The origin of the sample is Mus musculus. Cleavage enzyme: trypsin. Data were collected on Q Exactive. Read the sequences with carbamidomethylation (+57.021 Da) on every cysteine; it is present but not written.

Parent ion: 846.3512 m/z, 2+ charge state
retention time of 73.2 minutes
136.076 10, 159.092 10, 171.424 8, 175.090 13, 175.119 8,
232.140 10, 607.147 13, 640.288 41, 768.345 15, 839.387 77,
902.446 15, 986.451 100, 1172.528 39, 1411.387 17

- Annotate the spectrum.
  * 175.119 = y1 +R
* 232.140 = y2 +G
* 640.288 = y5 +NYM
* 768.345 = y6 +Q
* 839.387 = y7 +A
* 986.451 = y8 +F
* 1172.528 = y9 +W
* 175.090 = a2
* 136.076 = imm. Y
* 159.092 = imm. W

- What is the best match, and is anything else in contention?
  1. AMDSDWFAQNYMGR 99%

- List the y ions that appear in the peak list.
  y1, y2, y5, y6, y7, y8 and y9.